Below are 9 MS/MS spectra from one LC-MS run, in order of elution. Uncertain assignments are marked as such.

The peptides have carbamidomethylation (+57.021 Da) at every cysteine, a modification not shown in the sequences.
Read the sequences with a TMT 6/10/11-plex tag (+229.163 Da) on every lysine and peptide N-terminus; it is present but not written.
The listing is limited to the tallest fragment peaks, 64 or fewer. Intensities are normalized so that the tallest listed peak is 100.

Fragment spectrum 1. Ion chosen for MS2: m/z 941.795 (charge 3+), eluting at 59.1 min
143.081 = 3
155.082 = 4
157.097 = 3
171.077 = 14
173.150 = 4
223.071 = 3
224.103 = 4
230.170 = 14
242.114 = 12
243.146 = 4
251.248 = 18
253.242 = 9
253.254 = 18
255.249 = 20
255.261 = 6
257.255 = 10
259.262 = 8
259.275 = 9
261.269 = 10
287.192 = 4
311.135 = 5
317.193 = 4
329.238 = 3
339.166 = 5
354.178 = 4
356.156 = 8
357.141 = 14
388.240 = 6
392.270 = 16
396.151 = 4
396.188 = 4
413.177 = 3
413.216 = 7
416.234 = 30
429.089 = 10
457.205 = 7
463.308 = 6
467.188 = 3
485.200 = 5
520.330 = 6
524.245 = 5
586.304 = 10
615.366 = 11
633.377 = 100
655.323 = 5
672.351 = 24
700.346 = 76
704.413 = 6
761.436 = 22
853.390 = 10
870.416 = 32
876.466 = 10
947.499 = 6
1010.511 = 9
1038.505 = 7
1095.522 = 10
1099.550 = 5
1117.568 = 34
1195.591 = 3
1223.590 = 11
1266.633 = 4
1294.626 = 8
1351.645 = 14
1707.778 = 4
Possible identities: no confident match
Precursor neutral mass: 2822.363 Da

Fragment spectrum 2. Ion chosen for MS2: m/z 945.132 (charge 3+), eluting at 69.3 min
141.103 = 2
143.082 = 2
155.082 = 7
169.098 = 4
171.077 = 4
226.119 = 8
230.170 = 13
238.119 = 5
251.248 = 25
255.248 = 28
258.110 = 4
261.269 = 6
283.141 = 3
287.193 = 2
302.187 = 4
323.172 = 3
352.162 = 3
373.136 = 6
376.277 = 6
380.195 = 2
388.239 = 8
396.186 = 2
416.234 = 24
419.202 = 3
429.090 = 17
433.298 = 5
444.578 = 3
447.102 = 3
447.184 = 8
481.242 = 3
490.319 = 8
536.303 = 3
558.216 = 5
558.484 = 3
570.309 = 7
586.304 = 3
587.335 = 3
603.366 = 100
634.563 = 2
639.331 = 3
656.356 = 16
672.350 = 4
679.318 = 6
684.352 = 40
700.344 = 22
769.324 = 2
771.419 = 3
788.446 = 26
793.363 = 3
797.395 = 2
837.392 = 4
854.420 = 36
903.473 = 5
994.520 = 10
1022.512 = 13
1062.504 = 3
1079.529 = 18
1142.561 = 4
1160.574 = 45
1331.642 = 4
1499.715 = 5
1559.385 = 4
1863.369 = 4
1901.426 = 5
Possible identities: {"GEPGNP(+15.99)GPAGPTGPAGNP(+15.99)GSDGQP(+15.99)GGK": "moderate", "GEP(+15.99)GNPGPAGPTGPAGNP(+15.99)GSDGQP(+15.99)GGK": "very weak"}
Localization is not certain.
Precursor neutral mass: 2832.374 Da
Matched peaks under the best match: 141.10 -> PA-CO internal, 143.08 -> P(+15.99)G-CO internal, 155.08 -> PG internal, 169.10 -> PA internal, 171.08 -> P(+15.99)G internal, 226.12 -> GPA internal, 230.17 -> intact tag, 258.11 -> P(+15.99)GS internal, 283.14 -> GPAG internal, 287.19 -> b1+, 302.19 -> y4++, 323.17 -> PAGP internal, 373.14 -> P(+15.99)GSD internal, 376.28 -> y1+, 388.24 -> a2+, 396.19 -> P(+15.99)GPAG internal, 416.23 -> b2+, 433.30 -> y2+, 481.24 -> PAGPTG internal, 490.32 -> y3+, 558.22 -> P(+15.99)GSDGQ internal, 570.31 -> b4+, 603.37 -> y4+, 656.36 -> a5+, 684.35 -> b5+, 771.42 -> y6-NH3+, 788.45 -> y6+, 797.40 -> b6+, 837.39 -> b7-NH3+, 854.42 -> b7+, 903.47 -> y7+, 994.52 -> a9+, 1022.51 -> b9+, 1062.50 -> b10-NH3+, 1079.53 -> b10+, 1142.56 -> y10-H2O+, 1160.57 -> y10+, 1331.64 -> y12+

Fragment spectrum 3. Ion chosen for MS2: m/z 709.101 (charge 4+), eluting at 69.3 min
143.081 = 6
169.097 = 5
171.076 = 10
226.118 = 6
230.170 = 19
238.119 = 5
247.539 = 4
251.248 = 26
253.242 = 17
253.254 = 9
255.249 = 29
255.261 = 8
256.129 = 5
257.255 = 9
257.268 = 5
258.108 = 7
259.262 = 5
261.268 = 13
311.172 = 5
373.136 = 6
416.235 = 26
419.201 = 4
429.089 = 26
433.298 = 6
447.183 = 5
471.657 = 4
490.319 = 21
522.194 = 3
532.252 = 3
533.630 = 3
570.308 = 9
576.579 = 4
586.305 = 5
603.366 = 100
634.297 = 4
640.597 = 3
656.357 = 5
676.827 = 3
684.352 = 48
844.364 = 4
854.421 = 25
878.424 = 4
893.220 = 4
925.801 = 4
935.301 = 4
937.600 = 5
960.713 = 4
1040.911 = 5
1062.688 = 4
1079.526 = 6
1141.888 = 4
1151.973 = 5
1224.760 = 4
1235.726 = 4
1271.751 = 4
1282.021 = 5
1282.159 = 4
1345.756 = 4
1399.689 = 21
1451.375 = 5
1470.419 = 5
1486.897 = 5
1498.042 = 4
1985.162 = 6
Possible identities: {"GEPGNP(+15.99)GPAGPTGPAGNP(+15.99)GSDGQP(+15.99)GGK": "very weak"}
Precursor neutral mass: 2832.375 Da
Matched peaks: 226.12 -> GPA internal, 230.17 -> intact tag, 238.12 -> GPT-H2O internal, 256.13 -> GPT internal, 258.11 -> P(+15.99)GS internal, 373.14 -> P(+15.99)GSD internal, 416.24 -> b2+, 433.30 -> y2+, 490.32 -> y3+, 570.31 -> b4+, 603.37 -> y4+, 656.36 -> a5+, 684.35 -> b5+, 854.42 -> b7+, 1079.53 -> b10+

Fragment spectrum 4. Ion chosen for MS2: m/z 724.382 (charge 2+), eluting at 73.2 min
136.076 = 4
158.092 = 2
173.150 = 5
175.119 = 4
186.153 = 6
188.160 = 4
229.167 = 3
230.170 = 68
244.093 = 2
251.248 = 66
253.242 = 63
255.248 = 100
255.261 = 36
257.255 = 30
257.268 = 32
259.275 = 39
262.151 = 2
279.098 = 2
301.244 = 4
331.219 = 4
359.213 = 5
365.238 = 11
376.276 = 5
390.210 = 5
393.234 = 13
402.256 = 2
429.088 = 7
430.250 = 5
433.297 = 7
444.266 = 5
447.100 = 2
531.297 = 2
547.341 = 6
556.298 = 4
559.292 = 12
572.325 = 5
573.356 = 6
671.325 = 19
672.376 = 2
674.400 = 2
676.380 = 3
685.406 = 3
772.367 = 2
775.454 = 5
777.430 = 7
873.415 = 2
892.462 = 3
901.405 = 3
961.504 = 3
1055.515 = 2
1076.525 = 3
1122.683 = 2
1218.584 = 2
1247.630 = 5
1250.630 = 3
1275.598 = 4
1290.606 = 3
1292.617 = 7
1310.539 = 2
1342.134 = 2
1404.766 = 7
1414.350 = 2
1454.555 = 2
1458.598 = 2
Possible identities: {"YYDTENGK": "strong"}
Modifications: only the fixed ones; Precursor neutral mass: 1446.749 Da
Matched peaks: 136.08 -> Y immonium, 230.17 -> intact tag, 365.24 -> a1+, 376.28 -> y1+, 393.23 -> b1+, 433.30 -> y2+, 547.34 -> y3+, 556.30 -> b2+, 671.33 -> b3+, 676.38 -> y4+, 772.37 -> b4+, 777.43 -> y5+, 873.42 -> a5+, 892.46 -> y6+, 901.41 -> b5+, 1055.52 -> y7+

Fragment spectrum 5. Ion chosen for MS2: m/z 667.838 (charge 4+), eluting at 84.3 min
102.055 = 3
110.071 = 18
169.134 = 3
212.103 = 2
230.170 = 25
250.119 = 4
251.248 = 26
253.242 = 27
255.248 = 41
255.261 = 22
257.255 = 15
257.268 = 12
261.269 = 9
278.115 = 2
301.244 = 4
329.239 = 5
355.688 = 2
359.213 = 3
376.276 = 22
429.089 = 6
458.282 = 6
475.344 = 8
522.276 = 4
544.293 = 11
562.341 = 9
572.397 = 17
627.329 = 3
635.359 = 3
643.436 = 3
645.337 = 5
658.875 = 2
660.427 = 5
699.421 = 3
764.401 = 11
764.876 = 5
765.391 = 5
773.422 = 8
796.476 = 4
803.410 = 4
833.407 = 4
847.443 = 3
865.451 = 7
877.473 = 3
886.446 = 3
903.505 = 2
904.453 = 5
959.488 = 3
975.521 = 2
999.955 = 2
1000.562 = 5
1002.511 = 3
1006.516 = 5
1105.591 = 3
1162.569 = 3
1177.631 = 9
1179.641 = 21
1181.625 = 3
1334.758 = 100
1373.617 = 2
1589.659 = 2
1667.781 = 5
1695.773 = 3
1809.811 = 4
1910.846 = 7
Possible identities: unassigned
Precursor neutral mass: 2667.323 Da

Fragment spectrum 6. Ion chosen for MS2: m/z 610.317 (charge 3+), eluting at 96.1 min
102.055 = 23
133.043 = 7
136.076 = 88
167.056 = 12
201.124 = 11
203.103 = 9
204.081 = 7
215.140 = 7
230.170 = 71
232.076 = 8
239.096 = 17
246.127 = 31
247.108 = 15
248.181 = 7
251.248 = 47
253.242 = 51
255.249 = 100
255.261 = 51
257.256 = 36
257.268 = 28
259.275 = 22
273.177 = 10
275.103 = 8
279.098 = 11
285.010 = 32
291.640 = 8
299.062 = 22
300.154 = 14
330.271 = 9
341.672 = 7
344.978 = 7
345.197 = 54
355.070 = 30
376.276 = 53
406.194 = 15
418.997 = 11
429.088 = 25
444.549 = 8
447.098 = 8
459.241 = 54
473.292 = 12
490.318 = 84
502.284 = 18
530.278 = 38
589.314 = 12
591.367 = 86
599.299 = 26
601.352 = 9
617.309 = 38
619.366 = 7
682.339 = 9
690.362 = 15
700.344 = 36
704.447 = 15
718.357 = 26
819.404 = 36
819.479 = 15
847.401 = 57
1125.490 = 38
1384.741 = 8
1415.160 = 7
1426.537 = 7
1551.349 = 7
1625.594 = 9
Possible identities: {"N(+0.98)NASTEYDLTNK": "very strong"}
Modifications: deamidation on N1; Precursor neutral mass: 1827.929 Da
Matched peaks: 102.06 -> E immonium, 136.08 -> Y immonium, 215.14 -> LT internal, 230.17 -> intact tag, 279.10 -> YD internal, 345.20 -> b1+, 376.28 -> y1+, 459.24 -> b2+, 473.29 -> y2-NH3+, 490.32 -> y2+, 502.28 -> a3+, 530.28 -> b3+, 589.31 -> a4+, 591.37 -> y3+, 599.30 -> b4-H2O+, 617.31 -> b4+, 690.36 -> a5+, 700.34 -> b5-H2O+, 704.45 -> y4+, 718.36 -> b5+, 819.40 -> a6+, 819.48 -> y5+, 847.40 -> b6+, 1125.49 -> b8+

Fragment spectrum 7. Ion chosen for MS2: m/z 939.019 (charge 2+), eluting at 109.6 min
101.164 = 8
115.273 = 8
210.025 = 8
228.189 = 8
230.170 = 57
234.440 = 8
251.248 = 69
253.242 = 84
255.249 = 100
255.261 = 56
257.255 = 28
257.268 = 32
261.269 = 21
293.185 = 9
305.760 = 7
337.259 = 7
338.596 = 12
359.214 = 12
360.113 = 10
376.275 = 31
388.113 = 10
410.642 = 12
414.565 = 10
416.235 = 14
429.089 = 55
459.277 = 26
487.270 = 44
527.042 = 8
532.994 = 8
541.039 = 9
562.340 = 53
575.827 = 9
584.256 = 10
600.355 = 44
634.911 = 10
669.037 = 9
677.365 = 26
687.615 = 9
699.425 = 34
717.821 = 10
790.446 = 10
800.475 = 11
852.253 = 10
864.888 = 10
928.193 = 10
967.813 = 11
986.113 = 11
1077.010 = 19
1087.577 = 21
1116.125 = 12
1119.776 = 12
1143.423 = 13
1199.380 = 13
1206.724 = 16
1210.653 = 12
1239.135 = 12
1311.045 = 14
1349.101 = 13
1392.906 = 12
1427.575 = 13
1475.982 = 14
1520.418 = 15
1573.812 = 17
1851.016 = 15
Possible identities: {"EGALVTATDIN(+0.98)GEK": "strong"}
Modifications: deamidation on N11; Precursor neutral mass: 1876.023 Da
Matched peaks: 230.17 -> intact tag, 359.21 -> b1+, 376.28 -> y1+, 416.24 -> b2+, 459.28 -> a3+, 487.27 -> b3+, 562.34 -> y3+, 600.36 -> b4+, 677.37 -> y4+, 699.43 -> b5+, 790.45 -> y5+, 800.48 -> b6+, 1087.58 -> b9+

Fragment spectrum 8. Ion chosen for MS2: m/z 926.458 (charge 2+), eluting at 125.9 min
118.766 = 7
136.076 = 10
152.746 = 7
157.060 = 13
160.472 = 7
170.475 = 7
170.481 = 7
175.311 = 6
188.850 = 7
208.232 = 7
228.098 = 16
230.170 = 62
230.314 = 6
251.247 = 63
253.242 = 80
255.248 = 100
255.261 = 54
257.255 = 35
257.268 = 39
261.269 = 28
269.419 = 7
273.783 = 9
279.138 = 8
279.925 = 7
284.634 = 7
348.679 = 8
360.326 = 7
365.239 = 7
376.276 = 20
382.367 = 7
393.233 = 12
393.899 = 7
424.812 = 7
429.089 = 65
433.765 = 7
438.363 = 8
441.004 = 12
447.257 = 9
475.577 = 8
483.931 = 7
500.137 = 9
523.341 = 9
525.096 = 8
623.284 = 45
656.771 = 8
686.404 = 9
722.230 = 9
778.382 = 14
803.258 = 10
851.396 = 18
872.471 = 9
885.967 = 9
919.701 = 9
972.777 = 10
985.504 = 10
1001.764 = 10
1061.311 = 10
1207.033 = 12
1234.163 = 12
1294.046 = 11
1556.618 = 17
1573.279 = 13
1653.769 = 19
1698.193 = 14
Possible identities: {"YDDVEEAN(+0.98)YFK": "weak"}
Precursor neutral mass: 1850.901 Da
Matched peaks: 136.08 -> Y immonium, 230.17 -> intact tag, 365.24 -> a1+, 376.28 -> y1+, 393.23 -> b1+, 523.34 -> y2+, 623.28 -> b3+, 686.40 -> y3+, 851.40 -> b5+, 872.47 -> y5+

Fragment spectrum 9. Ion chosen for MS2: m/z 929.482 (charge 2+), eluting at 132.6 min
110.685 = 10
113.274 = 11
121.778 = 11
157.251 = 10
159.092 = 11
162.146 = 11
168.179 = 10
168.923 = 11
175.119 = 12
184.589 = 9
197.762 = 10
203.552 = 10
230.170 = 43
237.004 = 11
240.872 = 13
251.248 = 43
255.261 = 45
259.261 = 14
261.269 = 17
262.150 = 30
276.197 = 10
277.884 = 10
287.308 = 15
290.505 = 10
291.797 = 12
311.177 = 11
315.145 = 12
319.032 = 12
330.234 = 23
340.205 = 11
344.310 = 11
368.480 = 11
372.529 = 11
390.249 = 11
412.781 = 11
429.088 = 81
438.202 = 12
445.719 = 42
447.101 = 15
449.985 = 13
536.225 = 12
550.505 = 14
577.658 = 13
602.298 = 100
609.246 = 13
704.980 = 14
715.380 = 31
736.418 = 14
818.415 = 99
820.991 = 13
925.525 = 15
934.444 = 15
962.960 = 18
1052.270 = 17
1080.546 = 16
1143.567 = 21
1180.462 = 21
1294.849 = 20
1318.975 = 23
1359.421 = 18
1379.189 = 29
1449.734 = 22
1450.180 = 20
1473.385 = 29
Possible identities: {"QEDIPIN(+0.98)GWAIESR": "very weak"}
Precursor neutral mass: 1856.949 Da
Matched peaks: 159.09 -> W immonium, 175.12 -> y1+, 230.17 -> intact tag, 262.15 -> y2+, 315.15 -> GWA internal, 330.23 -> a1+, 602.30 -> b3+, 715.38 -> b4+, 818.42 -> y7+, 925.53 -> b6+, 1080.55 -> b8-NH3+

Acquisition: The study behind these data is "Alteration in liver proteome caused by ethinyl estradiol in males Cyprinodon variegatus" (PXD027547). The origin of the sample is Cyprinodon variegatus. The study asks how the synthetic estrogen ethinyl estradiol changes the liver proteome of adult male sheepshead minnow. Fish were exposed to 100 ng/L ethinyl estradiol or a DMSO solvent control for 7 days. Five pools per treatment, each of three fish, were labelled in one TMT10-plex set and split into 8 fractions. Sample details: run type: fraction series; material: liver; sex: male; TMT mix: 5 ethinyl estradiol 100 ng/L pools and 5 solvent control (DMSO) pools; time: 7 days exposure. The proteins were cleaved with trypsin. Run on LTQ Orbitrap Elite.